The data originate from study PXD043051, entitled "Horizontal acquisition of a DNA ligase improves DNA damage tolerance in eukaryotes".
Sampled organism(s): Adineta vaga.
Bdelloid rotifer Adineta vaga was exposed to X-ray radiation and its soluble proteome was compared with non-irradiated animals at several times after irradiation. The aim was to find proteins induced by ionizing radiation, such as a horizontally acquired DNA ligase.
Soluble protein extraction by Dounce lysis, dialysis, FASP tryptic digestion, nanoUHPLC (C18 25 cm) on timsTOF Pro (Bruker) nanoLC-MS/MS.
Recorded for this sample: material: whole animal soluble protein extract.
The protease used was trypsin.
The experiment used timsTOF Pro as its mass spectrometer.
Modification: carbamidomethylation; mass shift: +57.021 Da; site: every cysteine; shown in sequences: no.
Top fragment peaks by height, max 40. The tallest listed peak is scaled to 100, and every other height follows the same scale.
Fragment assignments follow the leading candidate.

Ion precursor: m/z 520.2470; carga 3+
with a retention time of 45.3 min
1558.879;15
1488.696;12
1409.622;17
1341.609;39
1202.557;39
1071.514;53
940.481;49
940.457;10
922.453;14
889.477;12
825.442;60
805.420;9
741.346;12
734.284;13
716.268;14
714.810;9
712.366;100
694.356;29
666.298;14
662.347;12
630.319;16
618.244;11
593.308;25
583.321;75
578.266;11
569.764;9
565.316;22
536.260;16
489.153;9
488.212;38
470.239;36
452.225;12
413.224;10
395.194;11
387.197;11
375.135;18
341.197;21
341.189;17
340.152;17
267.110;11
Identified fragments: {"267.110": "internal EH", "340.152": "b3-NH3", "341.197": "y3", "375.135": "internal NEM", "413.224": "y7^2", "452.225": "y4-H2O", "470.239": "y4", "488.212": "b4", "536.260": "y9^2", "565.316": "y5-H2O", "583.321": "y5", "666.298": "y11^2", "694.356": "y6-H2O", "712.366": "y6", "714.810": "y12-NH3^2", "716.268": "b6-H2O", "734.284": "b6", "825.442": "y7", "922.453": "y8-H2O", "940.481": "y8", "1071.514": "y9", "1202.557": "y10"}
Leading candidate: LNEMMDIEIEHGK
Match confidence: 99%
Alternative assignments: none
Mods: none
Cleavages seen: 9 of 12
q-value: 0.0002
Stretches of unproven order: L1-N2, H11-K13